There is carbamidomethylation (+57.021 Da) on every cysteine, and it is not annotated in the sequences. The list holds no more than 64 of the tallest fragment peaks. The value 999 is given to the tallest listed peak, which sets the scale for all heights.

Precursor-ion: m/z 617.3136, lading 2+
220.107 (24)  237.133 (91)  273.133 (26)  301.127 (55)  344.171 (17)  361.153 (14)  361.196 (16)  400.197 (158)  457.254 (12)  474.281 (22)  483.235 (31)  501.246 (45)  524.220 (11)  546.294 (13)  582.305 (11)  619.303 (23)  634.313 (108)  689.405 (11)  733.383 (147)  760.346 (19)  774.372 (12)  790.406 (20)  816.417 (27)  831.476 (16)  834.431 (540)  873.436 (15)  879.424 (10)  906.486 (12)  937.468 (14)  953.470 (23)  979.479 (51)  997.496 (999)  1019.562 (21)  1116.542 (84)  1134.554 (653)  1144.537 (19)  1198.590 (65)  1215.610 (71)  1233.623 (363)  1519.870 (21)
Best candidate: VHYTVCIWR
ID confidence: 99%
Not ruled out: none found
Modified residues: only the fixed ones
Elemental formula: C57H84N16O13S
Precursor mass error: +0.2 ppm
Intensity explained: 90%
Backbone bonds with an ion: 7 of 8
Observed mass: 1232.613 Da
Stretches of unproven order: W8-R9
Assignments: b2 at 237.133, internal HY-CO at 273.133, internal HY at 301.127, y2-NH3 at 344.171, internal TVC at 361.153, y2 at 361.196, b3 at 400.197, y3-NH3 at 457.254, y3 at 474.281, b4-H2O at 483.235, b4 at 501.246, internal YTVC at 524.220, b5-H2O at 582.305, y4 at 634.313, y5 at 733.383, b6 at 760.346, y6-H2O at 816.417, y6 at 834.431, b7 at 873.436, y7-H2O at 979.479, y7 at 997.496, y8-H2O at 1116.542, y8 at 1134.554, p at 1233.623

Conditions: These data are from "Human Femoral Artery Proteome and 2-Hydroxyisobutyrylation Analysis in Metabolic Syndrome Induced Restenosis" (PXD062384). In terms of species, the sample is from Homo sapiens. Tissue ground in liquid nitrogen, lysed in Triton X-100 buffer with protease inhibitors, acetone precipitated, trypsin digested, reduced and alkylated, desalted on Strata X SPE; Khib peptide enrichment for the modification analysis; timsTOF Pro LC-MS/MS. The digest was prepared with trypsin. The data come from timsTOF Pro. Fragments with a clear isotope pattern were recalculated as singly charged ions.